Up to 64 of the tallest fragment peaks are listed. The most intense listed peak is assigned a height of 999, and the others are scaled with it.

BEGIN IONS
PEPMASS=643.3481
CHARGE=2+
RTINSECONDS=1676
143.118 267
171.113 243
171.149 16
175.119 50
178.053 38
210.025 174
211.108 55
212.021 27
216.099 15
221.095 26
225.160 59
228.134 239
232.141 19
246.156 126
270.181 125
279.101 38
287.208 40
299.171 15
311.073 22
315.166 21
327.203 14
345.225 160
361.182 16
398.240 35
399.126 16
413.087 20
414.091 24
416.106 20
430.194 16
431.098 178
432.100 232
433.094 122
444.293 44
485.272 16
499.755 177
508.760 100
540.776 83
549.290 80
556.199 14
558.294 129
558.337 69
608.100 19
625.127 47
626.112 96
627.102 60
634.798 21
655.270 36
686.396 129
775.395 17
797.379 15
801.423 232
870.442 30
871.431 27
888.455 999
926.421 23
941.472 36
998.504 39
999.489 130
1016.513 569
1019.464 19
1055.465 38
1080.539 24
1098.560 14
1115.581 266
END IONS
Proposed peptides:
1. AVVQSDQNVVAR 99%
Chemical formula: C53H92N18O19 | Calculated monoisotopic mass: 1284.6786 Da | Share of listed intensity explained: 72% | Backbone bonds with an ion: 10 of 11 | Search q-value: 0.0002 | From protein: DNA-directed RNA polymerase subunit beta' (rpoC, Q3ZX00) | Location: 1056-1067 | Species: Dehalococcoides mccartyi | Order not fixed by the main ion series: A1-V2
Peak identities:
y8 888.455
y9 1016.513
a2 143.118
y10 1115.581
b2 171.113
int. VQ 228.134
y7 801.423
y9-H2O++ 499.755
y3 345.225
y9-NH3 999.489
y10++ 558.294
y6 686.396
y2 246.156
b3 270.181
y9++ 508.760
y10-H2O++ 549.290
y5 558.337
y1 175.119
y4 444.293
y9-H2O 998.504
b9 941.472
b4 398.240
y8-H2O 870.442
y8-NH3 871.431
int. VQS 315.166
b5 485.272
int. VQSD 430.194
int. QS 216.099
int. VVQ 327.203
y10-NH3 1098.560

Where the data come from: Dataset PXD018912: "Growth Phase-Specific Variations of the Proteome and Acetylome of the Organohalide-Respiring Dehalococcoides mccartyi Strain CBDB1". The sample was prepared from Dehalococcoides mccartyi CBDB1. The study examines how the proteome and the lysine acetylome of the organohalide-respiring bacterium Dehalococcoides mccartyi strain CBDB1 change across growth phases when it grows on 1,2,3-trichlorobenzene. Triplicate cultures were harvested in exponential and stationary phase. A second experiment also covered the inoculum and a control culture without electron acceptor, alongside transcript quantification of reductive dehalogenase genes. Urea lysis with freeze/thaw and sonication, DTT/IAA, trypsin digestion, C18 desalting; acetyl-lysine peptides enriched with PTMScan antibody beads; nanoLC C18 100 min gradient, Orbitrap Fusion or Q Exactive HF, HCD data-dependent acquisition. Conditions of this sample: strain: CBDB1; material: cells; medium: carbonate-buffered synthetic medium with acetate, hydrogen and 1,2,3-trichlorobenzene. Proteins were subjected to digestion with trypsin.